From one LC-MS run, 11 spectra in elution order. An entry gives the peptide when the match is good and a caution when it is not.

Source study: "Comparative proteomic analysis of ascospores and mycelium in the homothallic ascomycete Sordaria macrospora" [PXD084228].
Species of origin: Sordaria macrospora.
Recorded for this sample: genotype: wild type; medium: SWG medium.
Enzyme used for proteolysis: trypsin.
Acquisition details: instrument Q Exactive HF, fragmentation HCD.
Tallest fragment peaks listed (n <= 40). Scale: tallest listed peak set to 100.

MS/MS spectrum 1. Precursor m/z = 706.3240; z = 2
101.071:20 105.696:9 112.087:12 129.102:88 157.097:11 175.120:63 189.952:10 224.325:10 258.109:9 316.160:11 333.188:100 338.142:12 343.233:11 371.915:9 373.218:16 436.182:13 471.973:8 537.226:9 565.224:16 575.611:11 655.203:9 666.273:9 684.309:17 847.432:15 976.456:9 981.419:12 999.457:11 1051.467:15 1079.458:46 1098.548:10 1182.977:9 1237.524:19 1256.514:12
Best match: unassigned

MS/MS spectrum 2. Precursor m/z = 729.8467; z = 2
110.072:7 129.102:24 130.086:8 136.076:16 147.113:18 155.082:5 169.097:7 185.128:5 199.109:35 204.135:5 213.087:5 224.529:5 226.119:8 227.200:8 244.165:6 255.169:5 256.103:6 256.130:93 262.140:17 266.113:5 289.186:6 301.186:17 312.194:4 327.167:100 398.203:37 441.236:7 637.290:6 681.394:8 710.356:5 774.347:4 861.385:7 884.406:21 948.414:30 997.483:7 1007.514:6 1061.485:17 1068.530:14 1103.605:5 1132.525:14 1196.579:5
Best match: [Formyl]-VAGAAISSHM[Oxidation]DIDK
Confidence: 90%
Monoisotopic mass: 1457.6820 Da
Intensity explained: 75%
Matched peaks:
| m/z | ion |
|---|---|
| 110.072 | H immonium |
| 129.102 | y1-H2O+ |
| 130.086 | y1-NH3+ |
| 147.113 | y1+ |
| 185.128 | int. AI |
| 199.109 | b2+ |
| 256.130 | b3+ |
| 262.140 | y2+ |
| 327.167 | b4+ |
| 398.203 | b5+ |
| 637.290 | y5+ |
| 774.347 | y6+ |
| 861.385 | y7+ |
| 884.406 | y8-CH4SO+ |
| 948.414 | y8+ |
| 1061.485 | y9+ |
| 1068.530 | y10-CH4SO+ |
| 1132.525 | y10+ |

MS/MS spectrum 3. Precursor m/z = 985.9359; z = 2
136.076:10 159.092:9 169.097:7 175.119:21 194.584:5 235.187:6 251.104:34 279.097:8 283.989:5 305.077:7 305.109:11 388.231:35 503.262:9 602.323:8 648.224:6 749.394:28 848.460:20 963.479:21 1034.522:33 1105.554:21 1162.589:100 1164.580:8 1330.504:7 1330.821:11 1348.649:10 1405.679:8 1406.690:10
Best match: DYGN[Deamidated]DGWGAADVFVDNVR
Confidence: 45%
Alternatives: DYGNDGWGAADVFVDNVR selected as M+1 (confidence 40%)
Matched peaks under the best match:
| m/z | ion |
|---|---|
| 136.076 | Y immonium |
| 159.092 | W immonium |
| 175.119 | y1+ |
| 251.104 | a2+ |
| 279.097 | b2+ |
| 388.231 | y3+ |
| 503.262 | y4+ |
| 602.323 | y5+ |
| 749.394 | y6+ |
| 848.460 | y7+ |
| 963.479 | y8+ |
| 1034.522 | y9+ |
| 1105.554 | y10+ |
| 1162.589 | y11+ |
| 1348.649 | y12+ |
| 1405.679 | y13+ |
| 1406.690 | y13+ M+1 |

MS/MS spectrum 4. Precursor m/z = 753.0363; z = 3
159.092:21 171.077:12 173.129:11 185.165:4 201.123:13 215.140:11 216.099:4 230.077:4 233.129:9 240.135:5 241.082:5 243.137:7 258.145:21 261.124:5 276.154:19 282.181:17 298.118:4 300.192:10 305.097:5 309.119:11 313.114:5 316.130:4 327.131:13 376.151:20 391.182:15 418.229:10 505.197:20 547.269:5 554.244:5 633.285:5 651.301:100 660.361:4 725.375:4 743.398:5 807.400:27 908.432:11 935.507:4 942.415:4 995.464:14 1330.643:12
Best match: LSVINDTIEEFSTGVPYDEK selected as M+1
Confidence: 95%
Monoisotopic mass: 2255.0845 Da
Intensity explained: 70%
Matched peaks:
| m/z | ion |
|---|---|
| 173.129 | a2+ |
| 201.123 | b2+ |
| 215.140 | int. TI |
| 230.077 | int. ND |
| 233.129 | int. PY-CO |
| 258.145 | y2-H2O+ |
| 261.124 | int. PY |
| 276.154 | y2+ |
| 282.181 | b3-H2O+ |
| 300.192 | b3+ |
| 376.151 | int. PYD |
| 391.182 | y3+ |
| 554.244 | y4+ |
| 633.285 | y5-H2O+ |
| 651.301 | y5+ |
| 725.375 | b7-H2O+ |
| 743.398 | b7+ |
| 807.400 | y7+ |
| 908.432 | y8+ |
| 995.464 | y9+ |
| 1330.643 | b12-H2O+ |

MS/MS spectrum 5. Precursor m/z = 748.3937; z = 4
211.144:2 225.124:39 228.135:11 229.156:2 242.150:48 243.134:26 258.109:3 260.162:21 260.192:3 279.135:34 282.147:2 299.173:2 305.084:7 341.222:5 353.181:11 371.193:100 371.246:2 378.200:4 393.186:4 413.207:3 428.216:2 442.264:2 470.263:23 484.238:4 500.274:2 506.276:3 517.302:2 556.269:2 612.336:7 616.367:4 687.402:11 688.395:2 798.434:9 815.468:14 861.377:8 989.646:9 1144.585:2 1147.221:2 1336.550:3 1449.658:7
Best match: KLDMNSGDFQEAIKPISDAIQAVQEIK selected as M+2
Confidence: 90%
Monoisotopic mass: 2987.5274 Da
Intensity explained: 13%
Matched peaks:
| m/z | ion |
|---|---|
| 260.192 | y2+ |
| 500.274 | y4-NH3+ |
| 517.302 | y4+ |
| 616.367 | y5+ |
| 687.402 | y6+ |
| 798.434 | y7-NH3+ |
| 815.468 | y7+ |
| 861.377 | b8+ |
| 1449.658 | b13+ |

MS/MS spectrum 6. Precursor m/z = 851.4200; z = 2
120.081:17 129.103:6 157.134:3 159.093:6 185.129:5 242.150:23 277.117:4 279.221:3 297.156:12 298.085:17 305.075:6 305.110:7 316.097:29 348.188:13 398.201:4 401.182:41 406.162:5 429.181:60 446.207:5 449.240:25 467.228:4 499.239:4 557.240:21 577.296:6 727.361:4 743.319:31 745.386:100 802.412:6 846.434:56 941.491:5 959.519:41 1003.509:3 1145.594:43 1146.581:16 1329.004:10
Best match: C[Pyro-carbamidomethyl]TALQWLTPAQTSNK
Confidence: 70%
Matched peaks:
| m/z | ion |
|---|---|
| 129.103 | y1-H2O+ |
| 157.134 | int. AL-CO |
| 159.093 | W immonium |
| 185.129 | int. AL |
| 242.150 | int. LQ |
| 297.156 | int. PAQ |
| 298.085 | b3-H2O+ |
| 316.097 | b3+ |
| 348.188 | y3+ |
| 398.201 | int. TPAQ |
| 429.181 | b4+ |
| 449.240 | y4+ |
| 557.240 | b5+ |
| 577.296 | y5+ |
| 743.319 | b6+ |
| 745.386 | y7+ |
| 846.434 | y8+ |
| 959.519 | y9+ |
| 1145.594 | y10+ |

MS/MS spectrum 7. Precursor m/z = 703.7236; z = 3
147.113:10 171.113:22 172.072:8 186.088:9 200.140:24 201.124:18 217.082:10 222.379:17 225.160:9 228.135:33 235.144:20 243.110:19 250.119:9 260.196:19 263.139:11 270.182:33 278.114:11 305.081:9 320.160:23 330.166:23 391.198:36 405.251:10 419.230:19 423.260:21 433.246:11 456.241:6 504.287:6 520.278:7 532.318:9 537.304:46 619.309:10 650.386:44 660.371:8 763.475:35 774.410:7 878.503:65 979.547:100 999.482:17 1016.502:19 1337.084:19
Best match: IGVYVQNAGNITDIINYIK selected as M+1
Confidence: 98%
Monoisotopic mass: 2107.1314 Da
Intensity explained: 87%
Matched peaks:
| m/z | ion |
|---|---|
| 147.113 | y1+ |
| 171.113 | b2+ |
| 172.072 | int. GN |
| 186.088 | int. NA |
| 200.140 | int. VQ-CO |
| 217.082 | int. TD |
| 228.135 | int. VQ |
| 235.144 | int. VY-CO |
| 243.110 | int. QN |
| 250.119 | int. NY-CO |
| 260.196 | y2+ |
| 263.139 | int. VY |
| 270.182 | b3+ |
| 278.114 | int. NY |
| 320.160 | int. GVY |
| 330.166 | int. ITD |
| 391.198 | int. YVQ |
| 405.251 | y3-H2O+ |
| 419.230 | int. GVYV |
| 423.260 | y3+ |
| 433.246 | b4+ |
| 520.278 | y4-NH3+ |
| 532.318 | b5+ |
| 537.304 | y4+ |
| 650.386 | y5+ |
| 660.371 | b6+ |
| 763.475 | y6+ |
| 774.410 | b7+ |
| 878.503 | y7+ |
| 979.547 | y8+ |
| 999.482 | b10-NH3+ |

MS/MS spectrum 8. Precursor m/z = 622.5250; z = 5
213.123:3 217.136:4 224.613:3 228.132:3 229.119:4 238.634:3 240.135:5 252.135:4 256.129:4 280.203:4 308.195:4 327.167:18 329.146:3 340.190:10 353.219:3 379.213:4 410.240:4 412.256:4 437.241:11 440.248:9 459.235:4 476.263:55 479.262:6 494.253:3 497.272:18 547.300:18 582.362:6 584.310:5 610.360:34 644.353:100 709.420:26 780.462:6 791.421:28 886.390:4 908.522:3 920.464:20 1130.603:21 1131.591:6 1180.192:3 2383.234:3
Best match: SPAALGIVAQSSN[Deamidated]GGVNIDAGPPIEFPAPFGR selected as M+1
Confidence: 65%
Alternatives: SPAALGIVAQSSNGGVN[Deamidated]IDAGPPIEFPAPFGR selected as M+1 (confidence 15%); SPAALGIVAQSSNGGVNIDAGPPIEFPAPFGR selected as M+2 (confidence 10%)
Matched peaks under the best match:
| m/z | ion |
|---|---|
| 228.132 | a3+ |
| 229.119 | int. ID |
| 238.634 | y4++ |
| 240.135 | int. PAA |
| 252.135 | int. GPP |
| 256.129 | b3+ |
| 308.195 | int. PPI |
| 327.167 | b4+ |
| 329.146 | int. N[Deamidated]GGV |
| 353.219 | int. PAAL |
| 379.213 | y3+ |
| 410.240 | int. PAALG |
| 412.256 | a5+ |
| 437.241 | int. PPIE |
| 440.248 | b5+ |
| 459.235 | y4-NH3+ |
| 476.263 | y4+ |
| 479.262 | b6-H2O+ |
| 497.272 | b6+ |
| 547.300 | y5+ |
| 582.362 | a7+ |
| 584.310 | int. PPIEF |
| 610.360 | b7+ |
| 644.353 | y6+ |
| 709.420 | b8+ |
| 780.462 | b9+ |
| 791.421 | y7+ |
| 908.522 | b10+ |
| 920.464 | y8+ |
| 1130.603 | y10+ |

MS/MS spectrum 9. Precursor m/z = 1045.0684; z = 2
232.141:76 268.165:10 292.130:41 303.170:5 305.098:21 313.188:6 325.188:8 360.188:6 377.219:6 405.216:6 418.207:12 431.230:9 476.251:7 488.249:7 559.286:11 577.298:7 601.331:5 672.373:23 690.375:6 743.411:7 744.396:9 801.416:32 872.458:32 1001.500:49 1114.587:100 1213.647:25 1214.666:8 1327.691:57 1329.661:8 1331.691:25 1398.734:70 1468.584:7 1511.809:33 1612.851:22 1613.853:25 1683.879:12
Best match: GAYLATLANVIEAGLNVADGR selected as M+1
Confidence: 99%
Monoisotopic mass: 2087.1011 Da
Intensity explained: 84%
Matched peaks:
| m/z | ion |
|---|---|
| 232.141 | y2+ |
| 292.130 | b3+ |
| 377.219 | a4+ |
| 405.216 | b4+ |
| 418.207 | y4+ |
| 476.251 | b5+ |
| 559.286 | b6-H2O+ |
| 577.298 | b6+ |
| 672.373 | b7-H2O+ |
| 690.375 | b7+ |
| 743.411 | b8-H2O+ |
| 744.396 | y7+ |
| 801.416 | y8+ |
| 872.458 | y9+ |
| 1001.500 | y10+ |
| 1114.587 | y11+ |
| 1213.647 | y12+ |
| 1327.691 | y13+ |
| 1398.734 | y14+ |
| 1511.809 | y15+ |
| 1612.851 | y16+ |
| 1613.853 | y16+ M+1 |
| 1683.879 | y17+ |

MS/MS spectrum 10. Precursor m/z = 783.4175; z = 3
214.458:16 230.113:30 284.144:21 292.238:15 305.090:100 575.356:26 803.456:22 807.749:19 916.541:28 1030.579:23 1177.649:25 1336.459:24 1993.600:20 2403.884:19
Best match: SAAAVEWLQDVFNLDLTLVSR selected as M+1
Confidence: 90%
Monoisotopic mass: 2346.2220 Da
Intensity explained: 40%
Matched peaks:
| m/z | ion |
|---|---|
| 230.113 | b3+ |
| 575.356 | y5+ |
| 803.456 | y7+ |
| 916.541 | y8+ |
| 1030.579 | y9+ |
| 1177.649 | y10+ |

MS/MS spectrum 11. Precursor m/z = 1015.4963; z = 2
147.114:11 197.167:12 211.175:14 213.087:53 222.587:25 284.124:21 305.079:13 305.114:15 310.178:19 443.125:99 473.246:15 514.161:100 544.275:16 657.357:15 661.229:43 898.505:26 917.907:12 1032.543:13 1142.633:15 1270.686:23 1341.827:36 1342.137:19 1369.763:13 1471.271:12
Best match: C[Pyro-carbamidomethyl]SPDAFVQMIIQLAYYK
Confidence: 70%
Matched peaks:
| m/z | ion |
|---|---|
| 147.114 | y1+ |
| 213.087 | int. PD |
| 284.124 | int. PDA |
| 310.178 | y2+ |
| 443.125 | b4+ |
| 473.246 | y3+ |
| 514.161 | b5+ |
| 544.275 | y4+ |
| 657.357 | y5+ |
| 661.229 | b6+ |
| 898.505 | y7+ |
| 1142.633 | y9+ |
| 1270.686 | y10+ |
| 1369.763 | y11+ |